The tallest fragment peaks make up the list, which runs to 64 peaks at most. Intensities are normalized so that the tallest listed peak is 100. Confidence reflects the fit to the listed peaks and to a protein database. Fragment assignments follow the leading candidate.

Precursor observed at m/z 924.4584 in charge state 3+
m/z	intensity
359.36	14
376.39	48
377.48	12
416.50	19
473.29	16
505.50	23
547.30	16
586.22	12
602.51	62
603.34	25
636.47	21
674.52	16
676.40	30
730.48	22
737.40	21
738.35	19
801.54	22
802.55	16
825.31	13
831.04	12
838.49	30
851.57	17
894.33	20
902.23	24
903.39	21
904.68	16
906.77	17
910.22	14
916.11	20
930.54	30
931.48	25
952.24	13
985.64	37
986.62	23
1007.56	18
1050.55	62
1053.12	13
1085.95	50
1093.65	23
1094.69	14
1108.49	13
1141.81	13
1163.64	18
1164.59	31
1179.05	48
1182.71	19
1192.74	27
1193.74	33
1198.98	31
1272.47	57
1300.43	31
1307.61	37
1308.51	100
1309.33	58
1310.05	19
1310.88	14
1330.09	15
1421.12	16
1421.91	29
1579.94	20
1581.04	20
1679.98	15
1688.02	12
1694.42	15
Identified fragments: -
Candidate peptides: not identified
Neutral mass: 2770.353 Da

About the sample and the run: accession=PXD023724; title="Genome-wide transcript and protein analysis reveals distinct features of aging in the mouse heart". Material from Mus musculus was analysed. Experimental condition: strain: Diversity Outbred; material: heart; mixed in run: 10 mice of ages 6, 12 and 18 months, both sexes. Protein cleavage by trypsin. How were the spectra acquired? On Orbitrap Fusion, using CID. Fragment masses are of low resolution, good to about 0.5 m/z.